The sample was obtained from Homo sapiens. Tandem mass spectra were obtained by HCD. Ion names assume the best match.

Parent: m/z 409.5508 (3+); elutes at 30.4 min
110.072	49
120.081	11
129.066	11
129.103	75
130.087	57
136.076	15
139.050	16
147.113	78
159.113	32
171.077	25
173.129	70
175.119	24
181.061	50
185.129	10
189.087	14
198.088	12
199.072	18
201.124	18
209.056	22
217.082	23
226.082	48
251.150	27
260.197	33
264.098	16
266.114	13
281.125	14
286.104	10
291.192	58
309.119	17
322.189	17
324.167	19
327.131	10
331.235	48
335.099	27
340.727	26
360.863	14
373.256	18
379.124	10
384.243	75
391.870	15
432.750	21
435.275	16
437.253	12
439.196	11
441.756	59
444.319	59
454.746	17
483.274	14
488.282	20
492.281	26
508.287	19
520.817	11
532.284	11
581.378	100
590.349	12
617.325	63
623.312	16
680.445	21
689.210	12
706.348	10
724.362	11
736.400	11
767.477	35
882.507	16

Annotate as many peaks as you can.
147.113 [y1 +K], 260.197 [y2 +L], 331.235 [y3 +A], 444.319 [y4 +L], 581.378 [y5 +H], 291.192 [y5²⁺], 680.445 [y6 +V], 340.727 [y6²⁺], 767.477 [y7 +S], 384.243 [y7²⁺], 882.507 [y8 +D], 441.756 [y8²⁺], 492.281 [y9²⁺ +T], 129.103 [y1-H2O], 130.087 [y1-NH3], 432.750 [y8-H2O²⁺], 483.274 [y9-H2O²⁺], 226.082 [b2-H2O], 327.131 [b3-H2O], 185.129 [LA internal], 189.087 [TD-CO internal], 199.072 [TD-H2O internal], 217.082 [TD internal], 251.150 [HL internal], 322.189 [HLA internal], 324.167 [SVH internal], 435.275 [HLAL internal], 437.253 [SVHL internal], 439.196 [DSVH internal], 110.072 [H immonium]

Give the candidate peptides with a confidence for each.
1) ENTDSVHLALK, 99%

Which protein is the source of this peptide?
RNA-binding protein 34 (RBM34, P42696), residues 336 to 346.

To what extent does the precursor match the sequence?
Since the calculated m/z is 409.5507, the error works out to +0.2 ppm.

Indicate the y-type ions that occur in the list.
y1, y2, y3, y4, y5, y6, y7, y8 and y9.

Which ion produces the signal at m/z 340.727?
m/z: 340.727 | Ion: y6²⁺ | Description: the last 6 residues (VHLALK), charge 2+